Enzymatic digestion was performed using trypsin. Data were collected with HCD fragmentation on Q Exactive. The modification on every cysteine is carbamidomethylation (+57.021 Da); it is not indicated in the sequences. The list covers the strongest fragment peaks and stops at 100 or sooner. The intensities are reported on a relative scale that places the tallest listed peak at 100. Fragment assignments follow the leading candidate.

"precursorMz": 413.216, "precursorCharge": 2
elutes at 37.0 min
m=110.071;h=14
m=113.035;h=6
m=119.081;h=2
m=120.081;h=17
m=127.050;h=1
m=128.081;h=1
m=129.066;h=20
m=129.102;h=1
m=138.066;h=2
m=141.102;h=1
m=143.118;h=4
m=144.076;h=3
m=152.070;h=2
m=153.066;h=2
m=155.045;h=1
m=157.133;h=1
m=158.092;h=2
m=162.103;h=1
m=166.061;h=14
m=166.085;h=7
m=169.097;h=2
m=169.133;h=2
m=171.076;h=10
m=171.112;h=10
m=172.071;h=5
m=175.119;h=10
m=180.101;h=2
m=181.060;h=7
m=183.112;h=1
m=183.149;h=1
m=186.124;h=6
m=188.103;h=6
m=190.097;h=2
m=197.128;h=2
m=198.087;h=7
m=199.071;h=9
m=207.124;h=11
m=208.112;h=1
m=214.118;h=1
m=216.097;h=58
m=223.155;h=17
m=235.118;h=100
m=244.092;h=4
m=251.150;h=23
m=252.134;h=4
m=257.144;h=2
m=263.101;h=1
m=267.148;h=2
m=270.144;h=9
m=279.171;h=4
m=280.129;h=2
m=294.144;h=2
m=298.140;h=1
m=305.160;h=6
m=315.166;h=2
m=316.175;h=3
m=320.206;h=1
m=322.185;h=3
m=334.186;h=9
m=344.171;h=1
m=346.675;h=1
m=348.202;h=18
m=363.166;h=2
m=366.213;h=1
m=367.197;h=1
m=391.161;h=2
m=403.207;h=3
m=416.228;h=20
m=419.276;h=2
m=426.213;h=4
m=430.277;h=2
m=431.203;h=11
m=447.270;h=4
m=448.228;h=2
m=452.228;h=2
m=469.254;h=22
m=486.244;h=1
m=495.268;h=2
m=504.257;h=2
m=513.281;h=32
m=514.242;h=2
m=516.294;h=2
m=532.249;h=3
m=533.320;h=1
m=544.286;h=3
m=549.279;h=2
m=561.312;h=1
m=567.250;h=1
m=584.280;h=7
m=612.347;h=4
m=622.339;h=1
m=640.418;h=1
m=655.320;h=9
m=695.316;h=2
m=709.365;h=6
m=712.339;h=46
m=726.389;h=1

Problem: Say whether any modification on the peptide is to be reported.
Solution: No, nothing to report.

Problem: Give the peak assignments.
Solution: 175.119 = y1, 322.185 = y2, 469.254 = y3, 584.280 = y4, 655.320 = y5, 712.339 = y6, 171.112 = b2, 158.092 = y1-17, 305.160 = y2-17, 452.228 = y3-17, 567.250 = y4-17, 695.316 = y6-17, 143.118 = a2, 244.092 = GAD internal, 391.161 = GADF internal, 120.081 = imm F

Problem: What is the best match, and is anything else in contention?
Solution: IGADFFR
Conf.: 0.99

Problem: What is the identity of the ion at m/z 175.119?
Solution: The ion y1 gives the peak at m/z 175.119; it corresponds to the last residue (R), charge 1+.

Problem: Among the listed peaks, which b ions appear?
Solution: b2.

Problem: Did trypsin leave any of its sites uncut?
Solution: There are none.

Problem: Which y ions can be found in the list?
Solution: y1, y2, y3, y4, y5 and y6.